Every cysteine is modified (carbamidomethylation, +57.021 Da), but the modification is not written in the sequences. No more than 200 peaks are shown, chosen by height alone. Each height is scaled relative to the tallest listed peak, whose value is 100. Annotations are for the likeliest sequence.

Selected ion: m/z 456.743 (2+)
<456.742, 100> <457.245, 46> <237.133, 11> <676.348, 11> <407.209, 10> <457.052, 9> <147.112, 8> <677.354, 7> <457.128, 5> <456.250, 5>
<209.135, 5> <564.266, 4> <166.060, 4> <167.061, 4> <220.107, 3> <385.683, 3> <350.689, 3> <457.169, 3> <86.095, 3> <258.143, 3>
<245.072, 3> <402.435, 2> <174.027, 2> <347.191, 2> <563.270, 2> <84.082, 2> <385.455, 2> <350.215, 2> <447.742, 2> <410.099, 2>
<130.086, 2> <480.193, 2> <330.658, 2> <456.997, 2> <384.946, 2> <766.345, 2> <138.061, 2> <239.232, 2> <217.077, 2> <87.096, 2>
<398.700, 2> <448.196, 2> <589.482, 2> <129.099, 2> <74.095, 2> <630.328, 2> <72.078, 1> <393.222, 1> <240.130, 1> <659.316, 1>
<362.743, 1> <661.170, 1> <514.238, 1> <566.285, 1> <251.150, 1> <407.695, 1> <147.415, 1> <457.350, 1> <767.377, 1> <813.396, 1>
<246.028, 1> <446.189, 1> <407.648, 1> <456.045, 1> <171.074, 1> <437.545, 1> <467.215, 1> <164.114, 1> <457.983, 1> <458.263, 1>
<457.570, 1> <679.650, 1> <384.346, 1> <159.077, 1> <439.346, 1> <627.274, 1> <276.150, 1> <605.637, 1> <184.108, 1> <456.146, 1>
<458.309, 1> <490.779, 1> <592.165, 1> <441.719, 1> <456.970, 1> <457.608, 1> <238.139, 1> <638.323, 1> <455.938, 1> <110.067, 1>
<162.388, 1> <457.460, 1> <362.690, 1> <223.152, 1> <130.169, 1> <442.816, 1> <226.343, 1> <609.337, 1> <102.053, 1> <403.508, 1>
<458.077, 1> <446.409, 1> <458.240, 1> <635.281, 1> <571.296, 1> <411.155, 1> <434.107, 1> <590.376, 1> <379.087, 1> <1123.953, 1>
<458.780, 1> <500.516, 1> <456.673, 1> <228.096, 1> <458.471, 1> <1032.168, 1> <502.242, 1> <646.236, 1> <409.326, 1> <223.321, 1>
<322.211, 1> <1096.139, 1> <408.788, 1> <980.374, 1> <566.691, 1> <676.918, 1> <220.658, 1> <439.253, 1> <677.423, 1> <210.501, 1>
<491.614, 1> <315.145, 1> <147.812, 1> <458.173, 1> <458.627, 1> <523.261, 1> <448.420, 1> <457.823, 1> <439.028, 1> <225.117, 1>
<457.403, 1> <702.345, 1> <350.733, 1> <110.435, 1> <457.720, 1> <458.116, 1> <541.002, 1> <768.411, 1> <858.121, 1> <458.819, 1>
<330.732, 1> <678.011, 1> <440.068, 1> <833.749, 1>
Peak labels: 72.078 imm. V, 86.095 imm. L/I, 130.086 y(1)-NH3, 147.112 y(1), 209.135 a(2), 237.133 b(2), 258.143 y(2)-H2O, 276.150 y(2), 347.191 y(3), 350.215 b(3), 398.700 y(7)-NH3²⁺, 407.209 y(7)²⁺, 447.742 prec-H2O²⁺, 456.742 prec²⁺, 563.270 y(5), 566.285 b(5), 659.316 y(6)-NH3, 676.348 y(6), 677.354 y(6) isotope, 813.396 y(7)
Best match: VHITDAEK, probability 99%
Elemental formula: C39H65N11O14
Calculated mass: 911.4712 Da
Explained intensity: 49%
Bond coverage: 6 of 7
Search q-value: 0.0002
Order taken from the database: T4-D5

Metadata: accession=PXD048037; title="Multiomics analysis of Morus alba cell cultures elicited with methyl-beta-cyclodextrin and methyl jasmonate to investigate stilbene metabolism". The biological source of the sample is Morus alba. Conditions of this sample: material: suspension culture cells; extract: total protein, phenol extraction, tryptic digest. Cleavage enzyme: trypsin. Instrument: 6550 iFunnel Q-TOF LC/MS; fragmentation: CID.